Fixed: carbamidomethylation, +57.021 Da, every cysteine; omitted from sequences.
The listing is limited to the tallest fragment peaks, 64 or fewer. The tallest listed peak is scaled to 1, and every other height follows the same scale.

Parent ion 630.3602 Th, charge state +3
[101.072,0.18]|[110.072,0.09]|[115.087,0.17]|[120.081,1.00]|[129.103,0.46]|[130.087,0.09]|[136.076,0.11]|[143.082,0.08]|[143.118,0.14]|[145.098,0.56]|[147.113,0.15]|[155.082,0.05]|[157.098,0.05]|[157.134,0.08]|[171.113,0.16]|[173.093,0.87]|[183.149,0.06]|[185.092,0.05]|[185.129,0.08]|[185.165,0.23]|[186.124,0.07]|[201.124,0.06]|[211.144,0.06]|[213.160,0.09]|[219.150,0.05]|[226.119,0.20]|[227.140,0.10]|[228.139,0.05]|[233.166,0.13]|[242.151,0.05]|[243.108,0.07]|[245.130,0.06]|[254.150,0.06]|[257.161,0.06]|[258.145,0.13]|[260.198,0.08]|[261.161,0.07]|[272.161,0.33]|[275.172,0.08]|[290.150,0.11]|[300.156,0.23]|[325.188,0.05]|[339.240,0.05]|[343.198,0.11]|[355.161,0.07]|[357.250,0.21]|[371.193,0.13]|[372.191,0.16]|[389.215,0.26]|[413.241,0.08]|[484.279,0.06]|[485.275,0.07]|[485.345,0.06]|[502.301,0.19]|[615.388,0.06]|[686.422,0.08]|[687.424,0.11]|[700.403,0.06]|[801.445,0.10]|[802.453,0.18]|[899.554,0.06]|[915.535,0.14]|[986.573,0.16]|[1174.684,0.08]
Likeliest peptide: AAFLSPQFQTDVVKPLK
Estimated confidence: fairly high, 90%
Modified residues: none
Theoretical neutral mass: 1888.0458 Da
Error: +6.8 ppm
Neutral mass: 1888.059 Da
Interpreted peaks: 147.113 y1, 260.198 y2, 357.250 y3, 485.345 y4, 899.554 y8, 1174.684 y10, 700.403 y12(2+), 143.082 b2, 290.150 b3, 129.103 y1-18, 130.087 y1-17, 339.240 y3-18, 115.087 a2, 101.072 imm. Q, 120.081 imm. F

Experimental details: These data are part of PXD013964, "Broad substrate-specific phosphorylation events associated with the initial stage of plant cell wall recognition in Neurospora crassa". Sample species: Neurospora crassa. Experimental condition: strain: FGSC 2489; genotype: wild type; medium: Vogel's salts, pre-grown on 2% sucrose; treatment: cellobiose; dose: 0.5%; time: 2 minute. Digestion: trypsin. The measurements were made on Q Exactive.